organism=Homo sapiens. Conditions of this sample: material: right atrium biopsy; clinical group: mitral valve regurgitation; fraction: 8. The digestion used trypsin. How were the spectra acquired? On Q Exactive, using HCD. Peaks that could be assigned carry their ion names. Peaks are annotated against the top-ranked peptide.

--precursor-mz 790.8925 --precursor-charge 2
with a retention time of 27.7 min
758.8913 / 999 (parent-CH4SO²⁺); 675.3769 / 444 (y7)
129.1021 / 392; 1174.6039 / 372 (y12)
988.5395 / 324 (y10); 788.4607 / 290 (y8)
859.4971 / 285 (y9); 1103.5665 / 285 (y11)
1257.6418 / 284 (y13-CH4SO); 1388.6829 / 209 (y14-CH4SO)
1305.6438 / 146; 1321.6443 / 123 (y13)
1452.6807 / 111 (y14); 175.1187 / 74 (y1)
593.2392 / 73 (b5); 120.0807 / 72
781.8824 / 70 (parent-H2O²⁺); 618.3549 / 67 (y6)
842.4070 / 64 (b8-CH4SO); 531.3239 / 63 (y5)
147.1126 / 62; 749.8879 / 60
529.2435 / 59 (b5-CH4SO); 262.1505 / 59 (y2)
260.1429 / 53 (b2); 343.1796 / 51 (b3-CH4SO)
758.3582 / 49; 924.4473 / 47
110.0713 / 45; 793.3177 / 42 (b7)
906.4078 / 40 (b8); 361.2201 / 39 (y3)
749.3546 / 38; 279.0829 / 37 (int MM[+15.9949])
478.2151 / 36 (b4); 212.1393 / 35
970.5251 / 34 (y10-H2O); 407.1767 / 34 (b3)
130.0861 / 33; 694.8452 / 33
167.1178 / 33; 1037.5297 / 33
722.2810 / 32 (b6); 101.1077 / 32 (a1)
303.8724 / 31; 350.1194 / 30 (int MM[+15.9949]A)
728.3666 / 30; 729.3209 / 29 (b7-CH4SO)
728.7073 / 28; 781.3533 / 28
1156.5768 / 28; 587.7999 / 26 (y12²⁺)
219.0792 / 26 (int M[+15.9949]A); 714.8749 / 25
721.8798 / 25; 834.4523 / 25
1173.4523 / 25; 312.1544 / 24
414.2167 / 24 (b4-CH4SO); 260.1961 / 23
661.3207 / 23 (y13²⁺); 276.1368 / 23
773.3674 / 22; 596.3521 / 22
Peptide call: KMM[+15.9949]ADEALGSGLVSR
Posterior probability: 0.75
Other contenders: KM[+15.9949]MADEALGSGLVSR [0.25]
Protein's organism: Homo sapiens